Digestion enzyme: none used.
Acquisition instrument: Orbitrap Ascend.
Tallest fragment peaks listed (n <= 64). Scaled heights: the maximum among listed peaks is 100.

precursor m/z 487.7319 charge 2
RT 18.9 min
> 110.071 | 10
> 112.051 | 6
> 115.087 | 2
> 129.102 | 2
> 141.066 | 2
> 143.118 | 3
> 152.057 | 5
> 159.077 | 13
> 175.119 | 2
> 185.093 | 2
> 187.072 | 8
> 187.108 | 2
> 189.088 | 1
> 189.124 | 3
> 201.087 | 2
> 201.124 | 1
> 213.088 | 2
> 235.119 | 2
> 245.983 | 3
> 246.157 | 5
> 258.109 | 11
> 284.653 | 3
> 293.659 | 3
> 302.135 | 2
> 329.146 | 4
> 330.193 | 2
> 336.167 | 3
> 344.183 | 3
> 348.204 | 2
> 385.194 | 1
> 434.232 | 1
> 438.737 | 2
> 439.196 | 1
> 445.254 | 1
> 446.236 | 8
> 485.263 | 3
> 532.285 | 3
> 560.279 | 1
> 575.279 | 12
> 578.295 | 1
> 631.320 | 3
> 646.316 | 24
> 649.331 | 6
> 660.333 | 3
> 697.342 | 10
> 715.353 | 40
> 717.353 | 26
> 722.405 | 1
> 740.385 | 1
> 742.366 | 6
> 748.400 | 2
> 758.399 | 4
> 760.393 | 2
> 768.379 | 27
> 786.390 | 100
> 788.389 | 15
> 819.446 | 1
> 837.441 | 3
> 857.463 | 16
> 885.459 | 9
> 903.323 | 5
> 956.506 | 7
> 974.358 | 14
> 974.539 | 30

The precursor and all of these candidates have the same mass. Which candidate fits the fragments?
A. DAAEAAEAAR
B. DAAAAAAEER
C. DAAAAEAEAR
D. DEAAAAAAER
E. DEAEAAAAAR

It's C: DAAAAEAEAR. Matched b and y ions: 7 for A, 8 for B, 10 for C, 2 for D and 2 for E.

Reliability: firm, 99%
Labelled peaks:
  159.077 a2
  175.119 y1
  187.072 b2
  246.157 y2
  258.109 b3
  329.146 b4
  446.236 y4
  575.279 y5
  646.316 y6
  717.353 y7
  788.389 y8
Looks chimeric with: HPIHTEAVA, 2+, precursor 487.76. Ions: y2 189.124, b2 235.119, b3 348.204, b4 485.263, b6 715.353, b7 786.390, b8 885.459